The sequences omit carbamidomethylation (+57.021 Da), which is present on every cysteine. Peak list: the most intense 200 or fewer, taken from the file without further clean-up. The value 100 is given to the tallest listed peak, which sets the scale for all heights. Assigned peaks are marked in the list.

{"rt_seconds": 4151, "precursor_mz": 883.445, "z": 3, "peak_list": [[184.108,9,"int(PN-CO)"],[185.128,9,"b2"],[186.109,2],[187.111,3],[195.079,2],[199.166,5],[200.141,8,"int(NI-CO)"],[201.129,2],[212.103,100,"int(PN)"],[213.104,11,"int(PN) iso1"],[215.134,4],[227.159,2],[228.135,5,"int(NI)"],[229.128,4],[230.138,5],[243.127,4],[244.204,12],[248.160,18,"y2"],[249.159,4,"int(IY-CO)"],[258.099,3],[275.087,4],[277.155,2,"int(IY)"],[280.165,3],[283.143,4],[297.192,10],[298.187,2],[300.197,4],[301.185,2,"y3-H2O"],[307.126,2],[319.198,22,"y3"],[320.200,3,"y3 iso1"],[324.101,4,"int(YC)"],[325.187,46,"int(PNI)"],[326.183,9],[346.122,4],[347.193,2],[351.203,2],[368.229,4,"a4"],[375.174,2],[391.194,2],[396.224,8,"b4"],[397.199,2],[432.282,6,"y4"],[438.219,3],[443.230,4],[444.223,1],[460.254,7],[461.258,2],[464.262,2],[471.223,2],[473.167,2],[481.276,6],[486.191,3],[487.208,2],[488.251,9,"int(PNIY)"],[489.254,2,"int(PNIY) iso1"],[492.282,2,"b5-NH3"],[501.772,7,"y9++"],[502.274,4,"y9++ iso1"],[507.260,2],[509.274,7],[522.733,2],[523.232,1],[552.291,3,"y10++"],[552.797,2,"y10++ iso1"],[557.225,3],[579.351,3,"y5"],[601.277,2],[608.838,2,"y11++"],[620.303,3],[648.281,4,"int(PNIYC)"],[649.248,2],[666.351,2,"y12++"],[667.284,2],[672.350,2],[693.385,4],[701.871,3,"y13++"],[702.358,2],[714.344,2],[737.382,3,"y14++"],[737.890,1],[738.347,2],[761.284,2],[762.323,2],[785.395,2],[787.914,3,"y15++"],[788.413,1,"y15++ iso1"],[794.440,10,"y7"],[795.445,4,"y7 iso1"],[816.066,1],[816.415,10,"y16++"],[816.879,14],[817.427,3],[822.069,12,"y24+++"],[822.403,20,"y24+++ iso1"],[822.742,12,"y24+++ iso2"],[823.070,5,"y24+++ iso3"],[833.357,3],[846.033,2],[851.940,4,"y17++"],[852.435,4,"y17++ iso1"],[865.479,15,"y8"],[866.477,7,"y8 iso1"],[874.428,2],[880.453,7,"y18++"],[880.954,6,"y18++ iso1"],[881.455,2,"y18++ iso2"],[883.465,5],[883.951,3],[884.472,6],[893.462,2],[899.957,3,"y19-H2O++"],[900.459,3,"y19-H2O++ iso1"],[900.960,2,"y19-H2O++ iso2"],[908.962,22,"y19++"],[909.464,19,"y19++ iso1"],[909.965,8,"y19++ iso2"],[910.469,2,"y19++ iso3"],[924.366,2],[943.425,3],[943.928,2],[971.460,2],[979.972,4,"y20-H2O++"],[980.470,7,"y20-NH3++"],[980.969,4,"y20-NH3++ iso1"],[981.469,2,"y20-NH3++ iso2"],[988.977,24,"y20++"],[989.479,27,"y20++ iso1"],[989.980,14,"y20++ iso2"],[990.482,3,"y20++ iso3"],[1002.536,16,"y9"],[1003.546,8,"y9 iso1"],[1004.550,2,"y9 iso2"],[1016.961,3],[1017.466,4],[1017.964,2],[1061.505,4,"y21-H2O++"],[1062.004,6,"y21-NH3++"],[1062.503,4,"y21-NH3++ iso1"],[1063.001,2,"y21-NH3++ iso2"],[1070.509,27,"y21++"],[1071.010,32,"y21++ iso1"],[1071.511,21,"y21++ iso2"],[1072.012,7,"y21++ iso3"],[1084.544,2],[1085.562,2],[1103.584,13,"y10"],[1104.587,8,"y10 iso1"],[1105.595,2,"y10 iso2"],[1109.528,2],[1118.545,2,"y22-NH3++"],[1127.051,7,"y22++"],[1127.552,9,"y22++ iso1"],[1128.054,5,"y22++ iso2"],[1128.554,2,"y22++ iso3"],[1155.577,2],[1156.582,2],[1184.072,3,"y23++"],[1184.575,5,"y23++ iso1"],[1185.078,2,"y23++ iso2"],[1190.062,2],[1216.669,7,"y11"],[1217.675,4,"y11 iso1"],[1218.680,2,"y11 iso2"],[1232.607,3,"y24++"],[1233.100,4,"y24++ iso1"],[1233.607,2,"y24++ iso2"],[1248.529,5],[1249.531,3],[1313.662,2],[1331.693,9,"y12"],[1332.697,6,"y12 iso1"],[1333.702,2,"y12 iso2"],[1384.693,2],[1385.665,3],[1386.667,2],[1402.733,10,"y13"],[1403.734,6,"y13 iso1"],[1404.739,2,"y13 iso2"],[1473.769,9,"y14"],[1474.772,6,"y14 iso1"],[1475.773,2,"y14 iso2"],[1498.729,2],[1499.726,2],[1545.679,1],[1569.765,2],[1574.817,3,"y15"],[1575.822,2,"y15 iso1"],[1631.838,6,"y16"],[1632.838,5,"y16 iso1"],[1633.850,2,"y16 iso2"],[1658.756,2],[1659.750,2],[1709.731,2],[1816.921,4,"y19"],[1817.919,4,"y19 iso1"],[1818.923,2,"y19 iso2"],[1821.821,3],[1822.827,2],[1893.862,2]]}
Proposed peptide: LAPNIYCGGAGTAADLTHATNFIATK
ID confidence: very strong, 99%
Mods: only the fixed ones | Molecular formula: C116H182N32O37S | Theoretical neutral mass: 2647.3064 Da | Bond coverage: 22 of 25 | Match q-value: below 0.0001 | Source protein: proteasome endopeptidase complex (EHI_148040, C4LSX4) | Position in protein: 64-89 | Observed mass: 2647.313 Da

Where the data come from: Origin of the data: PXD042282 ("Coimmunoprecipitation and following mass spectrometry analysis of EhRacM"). The origin of the sample is Entamoeba histolytica HM-1:IMSS. Protein digestion was performed with trypsin. Instrument: Orbitrap Fusion Lumos.